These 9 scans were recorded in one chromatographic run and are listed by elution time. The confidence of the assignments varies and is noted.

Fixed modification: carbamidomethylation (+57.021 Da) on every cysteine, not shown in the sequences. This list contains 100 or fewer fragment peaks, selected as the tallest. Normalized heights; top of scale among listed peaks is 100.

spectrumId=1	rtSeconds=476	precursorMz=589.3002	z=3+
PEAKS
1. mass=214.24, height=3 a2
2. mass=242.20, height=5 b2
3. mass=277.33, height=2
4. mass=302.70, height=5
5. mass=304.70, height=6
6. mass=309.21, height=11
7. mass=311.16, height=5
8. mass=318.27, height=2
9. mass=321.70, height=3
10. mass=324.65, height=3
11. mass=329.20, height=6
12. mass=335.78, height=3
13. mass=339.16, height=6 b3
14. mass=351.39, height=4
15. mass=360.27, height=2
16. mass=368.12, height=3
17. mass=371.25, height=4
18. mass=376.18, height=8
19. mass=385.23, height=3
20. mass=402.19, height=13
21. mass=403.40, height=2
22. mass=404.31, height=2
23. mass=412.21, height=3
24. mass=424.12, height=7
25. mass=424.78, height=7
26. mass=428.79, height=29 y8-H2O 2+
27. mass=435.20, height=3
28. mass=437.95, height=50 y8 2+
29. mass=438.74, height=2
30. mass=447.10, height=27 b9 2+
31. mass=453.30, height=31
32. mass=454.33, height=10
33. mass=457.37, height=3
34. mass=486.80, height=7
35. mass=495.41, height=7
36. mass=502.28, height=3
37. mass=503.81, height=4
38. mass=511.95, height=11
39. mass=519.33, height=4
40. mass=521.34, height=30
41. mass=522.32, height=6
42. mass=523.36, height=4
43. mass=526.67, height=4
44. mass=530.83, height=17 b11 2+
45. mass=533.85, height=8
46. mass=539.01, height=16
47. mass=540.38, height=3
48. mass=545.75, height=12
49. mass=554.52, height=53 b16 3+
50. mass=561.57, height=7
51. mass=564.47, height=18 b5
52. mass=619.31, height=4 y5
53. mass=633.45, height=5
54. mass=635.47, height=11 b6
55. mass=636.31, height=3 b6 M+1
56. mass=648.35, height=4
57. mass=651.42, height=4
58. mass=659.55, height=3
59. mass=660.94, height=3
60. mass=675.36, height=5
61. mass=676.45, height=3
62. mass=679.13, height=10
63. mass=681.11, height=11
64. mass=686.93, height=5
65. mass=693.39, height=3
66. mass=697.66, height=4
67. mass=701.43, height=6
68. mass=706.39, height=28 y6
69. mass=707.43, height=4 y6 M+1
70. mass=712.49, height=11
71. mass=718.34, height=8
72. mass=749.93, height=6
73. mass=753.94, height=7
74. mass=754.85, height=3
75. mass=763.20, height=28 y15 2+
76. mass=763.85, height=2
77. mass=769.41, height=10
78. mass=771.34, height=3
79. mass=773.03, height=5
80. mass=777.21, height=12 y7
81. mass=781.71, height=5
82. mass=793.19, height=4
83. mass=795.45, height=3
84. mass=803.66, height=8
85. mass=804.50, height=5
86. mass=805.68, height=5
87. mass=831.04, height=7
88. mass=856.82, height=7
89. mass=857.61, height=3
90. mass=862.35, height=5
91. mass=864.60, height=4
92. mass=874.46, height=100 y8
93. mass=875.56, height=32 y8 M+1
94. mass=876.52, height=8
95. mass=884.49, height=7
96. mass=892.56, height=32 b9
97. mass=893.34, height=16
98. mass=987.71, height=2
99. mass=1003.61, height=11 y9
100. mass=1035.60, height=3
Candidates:
1. (fo)-GRPPKAGAEPASEREVS | likely

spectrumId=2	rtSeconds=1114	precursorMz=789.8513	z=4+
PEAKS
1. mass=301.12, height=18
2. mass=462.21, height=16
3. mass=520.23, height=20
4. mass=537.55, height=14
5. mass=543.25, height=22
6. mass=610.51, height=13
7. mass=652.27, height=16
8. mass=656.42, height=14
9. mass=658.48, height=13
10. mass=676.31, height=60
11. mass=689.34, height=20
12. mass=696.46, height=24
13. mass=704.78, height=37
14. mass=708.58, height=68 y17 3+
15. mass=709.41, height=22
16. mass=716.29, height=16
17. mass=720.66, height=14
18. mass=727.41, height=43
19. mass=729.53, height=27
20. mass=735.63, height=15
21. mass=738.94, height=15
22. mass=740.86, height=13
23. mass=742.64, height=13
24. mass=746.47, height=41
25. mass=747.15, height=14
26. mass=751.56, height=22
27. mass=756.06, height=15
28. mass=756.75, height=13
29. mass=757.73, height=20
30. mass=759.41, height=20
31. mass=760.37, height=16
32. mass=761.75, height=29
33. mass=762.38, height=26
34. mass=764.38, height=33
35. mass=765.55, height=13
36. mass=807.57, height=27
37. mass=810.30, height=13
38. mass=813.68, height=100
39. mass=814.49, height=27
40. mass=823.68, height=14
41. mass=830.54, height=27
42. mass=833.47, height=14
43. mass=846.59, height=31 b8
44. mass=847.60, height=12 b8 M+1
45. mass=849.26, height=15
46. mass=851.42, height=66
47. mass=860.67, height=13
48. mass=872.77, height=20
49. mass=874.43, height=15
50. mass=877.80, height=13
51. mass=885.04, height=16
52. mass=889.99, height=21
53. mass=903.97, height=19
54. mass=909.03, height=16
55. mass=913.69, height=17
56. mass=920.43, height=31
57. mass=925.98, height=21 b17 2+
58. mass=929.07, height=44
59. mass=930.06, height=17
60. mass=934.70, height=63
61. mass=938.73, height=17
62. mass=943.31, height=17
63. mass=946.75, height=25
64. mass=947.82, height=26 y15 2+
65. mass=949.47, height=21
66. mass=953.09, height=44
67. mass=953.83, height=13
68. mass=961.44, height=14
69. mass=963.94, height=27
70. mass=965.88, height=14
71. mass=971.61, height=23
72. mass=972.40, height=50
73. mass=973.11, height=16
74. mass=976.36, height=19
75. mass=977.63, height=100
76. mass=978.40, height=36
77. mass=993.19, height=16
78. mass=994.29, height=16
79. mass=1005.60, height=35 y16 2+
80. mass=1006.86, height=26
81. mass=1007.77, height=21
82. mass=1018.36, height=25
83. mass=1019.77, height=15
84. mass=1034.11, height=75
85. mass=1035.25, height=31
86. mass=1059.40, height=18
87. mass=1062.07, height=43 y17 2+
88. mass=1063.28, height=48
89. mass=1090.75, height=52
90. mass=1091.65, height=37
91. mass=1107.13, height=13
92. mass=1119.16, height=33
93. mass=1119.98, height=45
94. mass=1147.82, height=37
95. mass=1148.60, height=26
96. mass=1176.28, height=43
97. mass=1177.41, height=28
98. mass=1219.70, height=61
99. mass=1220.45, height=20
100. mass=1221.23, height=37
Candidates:
1. DRLGMSSVTSLDVTLCDCITEN(deam)DCTHR | long shot
2. DRLGMSSVTSLDVTLCDCITENDCTHR picked at isotope +1 | long shot
3. DRLGMSSVTSLDVTLCDCITENDCTHR(cit) | long shot

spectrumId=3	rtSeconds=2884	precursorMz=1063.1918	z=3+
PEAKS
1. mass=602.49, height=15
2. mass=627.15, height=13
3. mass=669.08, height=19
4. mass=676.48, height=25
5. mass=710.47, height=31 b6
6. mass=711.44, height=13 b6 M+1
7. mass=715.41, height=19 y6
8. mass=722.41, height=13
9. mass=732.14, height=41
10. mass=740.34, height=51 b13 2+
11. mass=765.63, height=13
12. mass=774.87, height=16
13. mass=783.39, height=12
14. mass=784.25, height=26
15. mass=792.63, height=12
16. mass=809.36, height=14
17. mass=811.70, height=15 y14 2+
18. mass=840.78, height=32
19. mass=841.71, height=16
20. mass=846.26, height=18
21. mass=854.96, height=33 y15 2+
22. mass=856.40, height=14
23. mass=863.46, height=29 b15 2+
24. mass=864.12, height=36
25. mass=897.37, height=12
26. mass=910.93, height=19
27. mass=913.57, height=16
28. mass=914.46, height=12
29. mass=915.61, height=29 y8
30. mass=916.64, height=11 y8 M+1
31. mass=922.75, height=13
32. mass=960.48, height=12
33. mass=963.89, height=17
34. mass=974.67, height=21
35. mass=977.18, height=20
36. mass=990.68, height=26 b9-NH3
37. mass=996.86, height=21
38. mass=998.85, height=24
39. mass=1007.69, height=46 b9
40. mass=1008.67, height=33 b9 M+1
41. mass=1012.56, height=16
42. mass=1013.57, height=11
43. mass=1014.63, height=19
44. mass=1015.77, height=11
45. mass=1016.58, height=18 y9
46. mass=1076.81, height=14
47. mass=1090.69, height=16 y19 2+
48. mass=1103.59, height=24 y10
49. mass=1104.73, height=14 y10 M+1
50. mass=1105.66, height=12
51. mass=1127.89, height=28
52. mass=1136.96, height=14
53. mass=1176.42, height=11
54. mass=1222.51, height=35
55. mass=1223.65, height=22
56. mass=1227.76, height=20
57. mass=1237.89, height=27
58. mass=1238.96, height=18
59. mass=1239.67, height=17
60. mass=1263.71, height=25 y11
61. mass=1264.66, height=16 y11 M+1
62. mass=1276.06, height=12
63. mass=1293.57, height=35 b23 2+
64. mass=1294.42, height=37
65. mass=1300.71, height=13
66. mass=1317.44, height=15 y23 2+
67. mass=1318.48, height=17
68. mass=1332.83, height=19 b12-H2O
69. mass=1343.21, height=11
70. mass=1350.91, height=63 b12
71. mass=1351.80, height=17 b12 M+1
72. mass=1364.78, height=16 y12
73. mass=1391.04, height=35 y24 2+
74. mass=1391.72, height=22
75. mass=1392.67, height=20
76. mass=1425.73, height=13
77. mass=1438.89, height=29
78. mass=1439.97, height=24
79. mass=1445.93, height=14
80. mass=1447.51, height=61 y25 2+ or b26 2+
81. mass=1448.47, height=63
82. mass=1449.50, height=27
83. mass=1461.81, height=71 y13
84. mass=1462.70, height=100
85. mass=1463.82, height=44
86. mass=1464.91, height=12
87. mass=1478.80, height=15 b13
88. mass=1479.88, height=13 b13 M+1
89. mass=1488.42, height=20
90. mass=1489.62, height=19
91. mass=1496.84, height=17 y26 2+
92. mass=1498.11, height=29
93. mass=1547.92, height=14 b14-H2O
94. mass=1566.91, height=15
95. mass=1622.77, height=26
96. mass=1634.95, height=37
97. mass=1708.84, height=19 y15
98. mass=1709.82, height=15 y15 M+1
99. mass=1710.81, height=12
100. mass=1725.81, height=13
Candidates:
1. GHVLFRPTVSQQQSCPTCSTSLLNGHFK picked at isotope +1 | likely

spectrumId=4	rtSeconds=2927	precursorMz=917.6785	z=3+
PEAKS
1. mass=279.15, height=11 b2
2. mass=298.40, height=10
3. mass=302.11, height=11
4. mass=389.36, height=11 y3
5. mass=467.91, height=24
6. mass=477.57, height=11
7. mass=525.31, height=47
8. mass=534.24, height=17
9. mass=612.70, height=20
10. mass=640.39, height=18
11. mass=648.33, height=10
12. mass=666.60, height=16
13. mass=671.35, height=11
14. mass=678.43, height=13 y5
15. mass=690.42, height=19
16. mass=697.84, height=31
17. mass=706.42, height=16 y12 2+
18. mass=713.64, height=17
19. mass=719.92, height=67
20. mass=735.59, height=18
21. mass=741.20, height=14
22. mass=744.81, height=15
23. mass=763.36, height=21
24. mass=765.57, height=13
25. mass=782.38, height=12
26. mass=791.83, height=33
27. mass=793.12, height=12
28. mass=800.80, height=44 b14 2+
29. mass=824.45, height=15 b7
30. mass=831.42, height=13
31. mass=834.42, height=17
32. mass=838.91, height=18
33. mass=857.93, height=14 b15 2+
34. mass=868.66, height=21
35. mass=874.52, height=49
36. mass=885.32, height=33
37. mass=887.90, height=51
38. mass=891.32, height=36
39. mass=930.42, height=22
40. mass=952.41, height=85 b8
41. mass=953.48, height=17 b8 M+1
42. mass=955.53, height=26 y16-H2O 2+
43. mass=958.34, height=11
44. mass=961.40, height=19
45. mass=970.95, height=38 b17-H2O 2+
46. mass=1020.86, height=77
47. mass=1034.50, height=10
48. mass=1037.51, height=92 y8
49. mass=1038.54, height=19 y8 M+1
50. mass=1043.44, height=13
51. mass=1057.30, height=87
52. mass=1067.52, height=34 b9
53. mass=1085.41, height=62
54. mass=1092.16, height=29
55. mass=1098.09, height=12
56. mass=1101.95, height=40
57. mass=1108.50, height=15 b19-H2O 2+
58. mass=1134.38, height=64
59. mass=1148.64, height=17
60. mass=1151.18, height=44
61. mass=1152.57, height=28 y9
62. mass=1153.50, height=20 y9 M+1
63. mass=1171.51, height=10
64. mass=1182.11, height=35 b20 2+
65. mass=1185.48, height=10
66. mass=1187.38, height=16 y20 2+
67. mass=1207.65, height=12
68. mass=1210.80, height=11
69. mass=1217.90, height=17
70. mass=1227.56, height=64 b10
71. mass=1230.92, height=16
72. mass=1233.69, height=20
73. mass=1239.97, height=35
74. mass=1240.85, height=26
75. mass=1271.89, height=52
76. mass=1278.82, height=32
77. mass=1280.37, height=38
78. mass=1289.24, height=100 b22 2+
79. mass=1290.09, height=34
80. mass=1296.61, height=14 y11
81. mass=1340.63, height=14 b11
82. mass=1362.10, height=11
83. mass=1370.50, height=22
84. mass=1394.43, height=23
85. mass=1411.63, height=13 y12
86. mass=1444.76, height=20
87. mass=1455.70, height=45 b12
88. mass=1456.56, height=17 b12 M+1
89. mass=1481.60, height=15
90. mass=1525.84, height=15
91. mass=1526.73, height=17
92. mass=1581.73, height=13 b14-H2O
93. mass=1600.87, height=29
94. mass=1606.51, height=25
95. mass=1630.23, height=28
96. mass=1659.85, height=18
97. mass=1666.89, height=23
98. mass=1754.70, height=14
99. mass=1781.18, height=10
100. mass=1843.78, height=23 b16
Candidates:
1. (fo)-HLVCNGDQDCLDGSDEDDCEDVR | likely

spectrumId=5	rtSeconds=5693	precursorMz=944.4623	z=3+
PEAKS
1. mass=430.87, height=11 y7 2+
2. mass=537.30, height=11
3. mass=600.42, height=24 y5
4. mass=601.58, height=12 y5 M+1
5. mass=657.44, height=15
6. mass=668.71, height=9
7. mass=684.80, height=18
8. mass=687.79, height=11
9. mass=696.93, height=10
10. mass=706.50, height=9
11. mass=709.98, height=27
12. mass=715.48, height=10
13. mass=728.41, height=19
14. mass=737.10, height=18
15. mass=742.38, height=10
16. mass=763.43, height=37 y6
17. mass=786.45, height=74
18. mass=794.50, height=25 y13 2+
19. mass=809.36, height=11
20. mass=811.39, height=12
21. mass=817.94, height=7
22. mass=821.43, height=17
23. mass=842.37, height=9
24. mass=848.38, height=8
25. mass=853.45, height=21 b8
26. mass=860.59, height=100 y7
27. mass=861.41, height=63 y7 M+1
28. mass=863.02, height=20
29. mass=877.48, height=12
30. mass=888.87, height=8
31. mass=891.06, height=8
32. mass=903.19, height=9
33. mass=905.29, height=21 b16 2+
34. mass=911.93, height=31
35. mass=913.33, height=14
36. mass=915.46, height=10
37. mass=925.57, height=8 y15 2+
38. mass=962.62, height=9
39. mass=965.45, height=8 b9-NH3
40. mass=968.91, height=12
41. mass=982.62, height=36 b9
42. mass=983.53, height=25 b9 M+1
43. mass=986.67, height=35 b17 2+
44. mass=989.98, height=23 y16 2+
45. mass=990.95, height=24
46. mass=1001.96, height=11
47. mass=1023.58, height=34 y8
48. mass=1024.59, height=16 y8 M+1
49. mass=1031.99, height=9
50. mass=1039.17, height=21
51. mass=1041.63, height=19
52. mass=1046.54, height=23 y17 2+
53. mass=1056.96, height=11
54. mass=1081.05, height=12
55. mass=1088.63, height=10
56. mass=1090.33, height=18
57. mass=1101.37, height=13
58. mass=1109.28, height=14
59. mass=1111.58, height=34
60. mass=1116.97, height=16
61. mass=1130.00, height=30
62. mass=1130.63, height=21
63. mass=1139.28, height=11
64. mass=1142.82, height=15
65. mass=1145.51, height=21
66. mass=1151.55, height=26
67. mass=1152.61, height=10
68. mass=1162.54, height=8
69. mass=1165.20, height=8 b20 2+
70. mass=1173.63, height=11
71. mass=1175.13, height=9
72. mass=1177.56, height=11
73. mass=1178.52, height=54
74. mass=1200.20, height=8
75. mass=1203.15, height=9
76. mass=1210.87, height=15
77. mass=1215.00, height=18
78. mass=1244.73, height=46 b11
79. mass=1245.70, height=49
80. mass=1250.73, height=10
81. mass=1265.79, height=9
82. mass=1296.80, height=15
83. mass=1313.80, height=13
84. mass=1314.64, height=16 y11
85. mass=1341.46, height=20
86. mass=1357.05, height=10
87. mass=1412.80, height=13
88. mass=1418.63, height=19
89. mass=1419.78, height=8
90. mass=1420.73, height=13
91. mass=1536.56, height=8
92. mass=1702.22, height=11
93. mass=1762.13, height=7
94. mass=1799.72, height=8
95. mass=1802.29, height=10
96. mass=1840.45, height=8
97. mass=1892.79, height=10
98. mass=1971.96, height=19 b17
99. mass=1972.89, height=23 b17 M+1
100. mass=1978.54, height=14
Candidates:
1. LLQEGQALEYVCP(ox)SGFYPYPVQTR | long shot

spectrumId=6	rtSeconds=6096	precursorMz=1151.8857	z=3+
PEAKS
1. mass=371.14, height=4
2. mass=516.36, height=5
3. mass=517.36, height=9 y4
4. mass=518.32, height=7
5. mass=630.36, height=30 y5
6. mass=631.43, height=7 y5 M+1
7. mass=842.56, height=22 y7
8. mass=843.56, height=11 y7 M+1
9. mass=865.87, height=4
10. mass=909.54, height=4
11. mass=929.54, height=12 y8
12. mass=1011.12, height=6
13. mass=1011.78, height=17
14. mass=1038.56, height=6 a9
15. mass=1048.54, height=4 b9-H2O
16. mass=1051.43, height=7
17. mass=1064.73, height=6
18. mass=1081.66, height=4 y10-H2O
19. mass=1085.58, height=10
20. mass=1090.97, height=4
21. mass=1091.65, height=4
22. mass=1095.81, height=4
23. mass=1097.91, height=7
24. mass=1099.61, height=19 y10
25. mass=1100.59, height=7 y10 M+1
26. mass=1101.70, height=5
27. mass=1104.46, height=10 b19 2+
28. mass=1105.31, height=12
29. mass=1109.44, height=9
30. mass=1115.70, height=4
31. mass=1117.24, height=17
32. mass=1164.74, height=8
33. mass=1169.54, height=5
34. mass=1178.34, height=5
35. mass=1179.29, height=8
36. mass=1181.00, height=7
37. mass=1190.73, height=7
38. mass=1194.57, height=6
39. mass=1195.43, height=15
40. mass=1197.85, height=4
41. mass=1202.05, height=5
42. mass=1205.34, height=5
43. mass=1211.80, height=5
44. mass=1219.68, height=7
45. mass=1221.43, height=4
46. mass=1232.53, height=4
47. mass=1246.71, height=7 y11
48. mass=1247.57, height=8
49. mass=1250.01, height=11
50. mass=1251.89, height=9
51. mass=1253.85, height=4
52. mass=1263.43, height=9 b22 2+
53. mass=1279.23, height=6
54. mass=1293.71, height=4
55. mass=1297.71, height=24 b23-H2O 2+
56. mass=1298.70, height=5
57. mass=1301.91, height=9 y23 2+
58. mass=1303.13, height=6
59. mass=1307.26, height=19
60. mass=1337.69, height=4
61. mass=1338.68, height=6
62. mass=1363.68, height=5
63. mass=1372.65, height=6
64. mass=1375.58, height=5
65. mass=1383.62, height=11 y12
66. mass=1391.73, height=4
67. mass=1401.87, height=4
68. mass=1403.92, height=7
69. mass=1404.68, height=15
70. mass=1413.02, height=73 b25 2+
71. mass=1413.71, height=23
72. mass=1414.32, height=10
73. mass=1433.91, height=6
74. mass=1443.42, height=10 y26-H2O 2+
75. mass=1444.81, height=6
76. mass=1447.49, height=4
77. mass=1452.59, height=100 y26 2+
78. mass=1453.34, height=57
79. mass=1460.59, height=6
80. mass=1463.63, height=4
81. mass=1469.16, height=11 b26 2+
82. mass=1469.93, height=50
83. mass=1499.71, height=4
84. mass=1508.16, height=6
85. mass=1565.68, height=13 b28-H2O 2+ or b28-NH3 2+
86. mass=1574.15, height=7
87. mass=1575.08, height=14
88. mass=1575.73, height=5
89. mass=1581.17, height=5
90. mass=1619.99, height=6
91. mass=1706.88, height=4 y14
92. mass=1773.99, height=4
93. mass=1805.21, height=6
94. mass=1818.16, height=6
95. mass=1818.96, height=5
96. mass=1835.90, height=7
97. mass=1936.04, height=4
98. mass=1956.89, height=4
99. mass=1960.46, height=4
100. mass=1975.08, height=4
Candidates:
1. (fo)-FSCKPGFTIVGPNSVQCYHFGLSPDLPICK | likely
2. FS(fo)CKPGFTIVGPNSVQCYHFGLSPDLPICK | long shot
These differ only in where the modification sits.

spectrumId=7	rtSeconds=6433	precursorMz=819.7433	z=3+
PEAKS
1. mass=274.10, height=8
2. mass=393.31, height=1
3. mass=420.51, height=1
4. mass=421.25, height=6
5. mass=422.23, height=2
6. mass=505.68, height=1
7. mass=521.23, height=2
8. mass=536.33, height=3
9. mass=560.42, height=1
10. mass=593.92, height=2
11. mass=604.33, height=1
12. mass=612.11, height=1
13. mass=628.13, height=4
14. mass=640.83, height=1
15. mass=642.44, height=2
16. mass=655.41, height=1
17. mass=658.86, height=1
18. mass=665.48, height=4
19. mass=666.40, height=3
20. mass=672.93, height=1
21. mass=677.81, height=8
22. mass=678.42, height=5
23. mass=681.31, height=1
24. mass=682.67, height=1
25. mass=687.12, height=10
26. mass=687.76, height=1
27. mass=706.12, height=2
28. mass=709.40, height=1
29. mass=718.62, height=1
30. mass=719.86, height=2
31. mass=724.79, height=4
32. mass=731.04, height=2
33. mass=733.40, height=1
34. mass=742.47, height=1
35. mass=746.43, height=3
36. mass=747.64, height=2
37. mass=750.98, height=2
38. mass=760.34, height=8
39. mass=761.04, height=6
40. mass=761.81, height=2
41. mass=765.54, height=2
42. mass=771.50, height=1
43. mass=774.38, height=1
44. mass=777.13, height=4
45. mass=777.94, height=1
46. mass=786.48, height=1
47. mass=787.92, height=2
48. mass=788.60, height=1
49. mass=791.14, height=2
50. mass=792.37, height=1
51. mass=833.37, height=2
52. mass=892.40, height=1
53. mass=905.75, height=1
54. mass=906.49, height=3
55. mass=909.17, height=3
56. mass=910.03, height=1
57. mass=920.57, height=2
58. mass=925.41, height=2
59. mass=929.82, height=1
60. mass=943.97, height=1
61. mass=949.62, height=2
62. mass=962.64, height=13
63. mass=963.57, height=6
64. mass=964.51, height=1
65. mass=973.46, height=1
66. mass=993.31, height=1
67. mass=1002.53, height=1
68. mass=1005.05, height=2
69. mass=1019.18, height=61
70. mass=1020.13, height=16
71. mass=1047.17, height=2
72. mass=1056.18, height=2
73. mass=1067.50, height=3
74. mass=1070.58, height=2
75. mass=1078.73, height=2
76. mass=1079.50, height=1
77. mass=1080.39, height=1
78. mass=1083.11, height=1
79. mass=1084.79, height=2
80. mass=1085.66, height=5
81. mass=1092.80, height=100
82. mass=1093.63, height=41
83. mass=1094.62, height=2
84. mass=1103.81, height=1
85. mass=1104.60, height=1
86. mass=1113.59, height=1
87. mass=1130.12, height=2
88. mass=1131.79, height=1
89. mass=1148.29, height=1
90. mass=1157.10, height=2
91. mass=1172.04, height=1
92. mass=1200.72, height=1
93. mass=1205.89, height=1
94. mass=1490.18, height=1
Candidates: none found

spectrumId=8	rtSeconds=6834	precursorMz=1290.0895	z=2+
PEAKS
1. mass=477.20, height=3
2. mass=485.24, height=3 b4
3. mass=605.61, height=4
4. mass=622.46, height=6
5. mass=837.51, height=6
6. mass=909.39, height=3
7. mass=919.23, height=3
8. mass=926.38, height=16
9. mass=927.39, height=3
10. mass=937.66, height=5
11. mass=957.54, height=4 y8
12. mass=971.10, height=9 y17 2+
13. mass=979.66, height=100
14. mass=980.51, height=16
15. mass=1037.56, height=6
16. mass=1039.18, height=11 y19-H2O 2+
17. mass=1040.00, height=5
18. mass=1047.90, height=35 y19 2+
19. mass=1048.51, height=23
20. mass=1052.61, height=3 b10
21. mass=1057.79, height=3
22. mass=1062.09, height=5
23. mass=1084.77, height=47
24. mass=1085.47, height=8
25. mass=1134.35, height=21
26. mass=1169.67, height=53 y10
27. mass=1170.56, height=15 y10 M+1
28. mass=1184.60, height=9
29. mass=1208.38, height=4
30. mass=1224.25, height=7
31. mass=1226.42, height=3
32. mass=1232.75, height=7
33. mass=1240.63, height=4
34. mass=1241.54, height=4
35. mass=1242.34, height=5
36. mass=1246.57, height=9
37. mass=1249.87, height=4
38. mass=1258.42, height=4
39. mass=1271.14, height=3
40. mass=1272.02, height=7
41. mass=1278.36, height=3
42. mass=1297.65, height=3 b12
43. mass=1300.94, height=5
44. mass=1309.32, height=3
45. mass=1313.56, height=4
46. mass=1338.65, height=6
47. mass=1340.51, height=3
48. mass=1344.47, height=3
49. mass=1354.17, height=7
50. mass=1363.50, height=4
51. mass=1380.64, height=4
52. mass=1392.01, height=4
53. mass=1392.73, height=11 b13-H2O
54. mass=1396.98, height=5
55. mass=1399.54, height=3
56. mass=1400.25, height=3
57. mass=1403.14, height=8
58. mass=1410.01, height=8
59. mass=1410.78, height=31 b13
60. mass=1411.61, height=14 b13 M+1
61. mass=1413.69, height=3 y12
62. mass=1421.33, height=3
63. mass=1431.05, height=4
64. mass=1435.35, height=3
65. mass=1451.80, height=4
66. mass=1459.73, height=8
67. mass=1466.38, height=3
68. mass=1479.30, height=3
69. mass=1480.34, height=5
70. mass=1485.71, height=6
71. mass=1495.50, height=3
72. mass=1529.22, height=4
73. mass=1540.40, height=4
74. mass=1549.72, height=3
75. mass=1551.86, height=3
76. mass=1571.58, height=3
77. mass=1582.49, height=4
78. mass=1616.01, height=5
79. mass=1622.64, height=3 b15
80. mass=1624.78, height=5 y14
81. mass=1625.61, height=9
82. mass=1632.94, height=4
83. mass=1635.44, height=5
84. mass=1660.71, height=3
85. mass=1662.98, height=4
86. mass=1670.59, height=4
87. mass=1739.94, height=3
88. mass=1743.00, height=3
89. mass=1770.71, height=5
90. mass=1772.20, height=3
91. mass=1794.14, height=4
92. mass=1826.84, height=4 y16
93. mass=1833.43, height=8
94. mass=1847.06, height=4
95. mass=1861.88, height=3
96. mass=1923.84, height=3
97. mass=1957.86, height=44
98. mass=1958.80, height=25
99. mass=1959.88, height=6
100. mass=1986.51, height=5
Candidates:
1. (fo)-TLEIPGNSDPNMIPDGDFNSYVR | long shot

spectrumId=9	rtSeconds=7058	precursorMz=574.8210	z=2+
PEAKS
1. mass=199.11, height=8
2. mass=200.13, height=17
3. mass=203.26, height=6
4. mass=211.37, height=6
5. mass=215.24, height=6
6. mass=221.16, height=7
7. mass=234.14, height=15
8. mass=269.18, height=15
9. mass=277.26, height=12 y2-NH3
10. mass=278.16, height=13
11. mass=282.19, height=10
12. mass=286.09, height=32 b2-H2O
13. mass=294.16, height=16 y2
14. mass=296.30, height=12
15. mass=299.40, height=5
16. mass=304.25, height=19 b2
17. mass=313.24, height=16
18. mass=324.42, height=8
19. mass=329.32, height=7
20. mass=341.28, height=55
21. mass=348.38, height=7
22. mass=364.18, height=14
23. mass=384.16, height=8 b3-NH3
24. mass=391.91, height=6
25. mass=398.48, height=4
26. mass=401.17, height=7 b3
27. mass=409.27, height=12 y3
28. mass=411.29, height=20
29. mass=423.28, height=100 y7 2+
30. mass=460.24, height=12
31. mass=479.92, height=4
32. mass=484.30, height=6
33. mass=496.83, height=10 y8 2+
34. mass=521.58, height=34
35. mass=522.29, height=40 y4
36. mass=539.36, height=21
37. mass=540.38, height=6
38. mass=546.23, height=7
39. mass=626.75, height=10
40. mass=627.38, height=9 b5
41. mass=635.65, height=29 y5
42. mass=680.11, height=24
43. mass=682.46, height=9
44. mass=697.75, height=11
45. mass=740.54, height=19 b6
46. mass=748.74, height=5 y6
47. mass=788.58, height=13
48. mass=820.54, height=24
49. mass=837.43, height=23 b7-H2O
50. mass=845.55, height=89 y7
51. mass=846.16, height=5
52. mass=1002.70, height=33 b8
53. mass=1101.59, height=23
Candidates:
1. (fo)-QFPILLDFK | very likely

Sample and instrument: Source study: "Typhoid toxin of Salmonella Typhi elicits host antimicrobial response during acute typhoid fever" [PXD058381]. The sample comes from Homo sapiens. Conditions of this sample: material: blood plasma, immunodepleted of 14 abundant proteins. Digestion protease: trypsin. Fragmentation: CID; instrument: LTQ Orbitrap Elite. Fragment masses are of low resolution, good to about 0.5 m/z.